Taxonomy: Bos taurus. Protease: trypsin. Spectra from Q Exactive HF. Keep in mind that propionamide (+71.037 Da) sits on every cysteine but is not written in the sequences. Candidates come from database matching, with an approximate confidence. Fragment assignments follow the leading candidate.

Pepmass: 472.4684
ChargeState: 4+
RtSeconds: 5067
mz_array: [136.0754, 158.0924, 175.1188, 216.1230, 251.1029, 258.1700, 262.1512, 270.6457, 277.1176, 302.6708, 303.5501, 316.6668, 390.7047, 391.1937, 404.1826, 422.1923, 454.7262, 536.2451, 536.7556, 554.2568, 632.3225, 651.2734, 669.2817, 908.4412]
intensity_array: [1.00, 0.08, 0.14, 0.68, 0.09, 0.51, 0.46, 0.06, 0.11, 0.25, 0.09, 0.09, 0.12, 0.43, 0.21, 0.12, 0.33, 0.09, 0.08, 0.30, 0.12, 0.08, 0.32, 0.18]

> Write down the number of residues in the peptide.
The peptide is 14 residues long.

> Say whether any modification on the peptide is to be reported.
No, there is none to report.

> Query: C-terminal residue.
R, that is, arginine.

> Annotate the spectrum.
immonium Y 136.0754, y1-NH3 158.0924, y1 175.1188, y2 262.1512, int FE 277.1176, b5++ 316.6668, y3 391.1937, b3-H2O 404.1826, b3 422.1923, b7++ 454.7262, y4-H2O 536.2451, y4 554.2568, b5 632.3225, y5-H2O 651.2734, y5 669.2817, b7 908.4412

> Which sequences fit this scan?
  HFHPLFEYFDYESR [almost certain]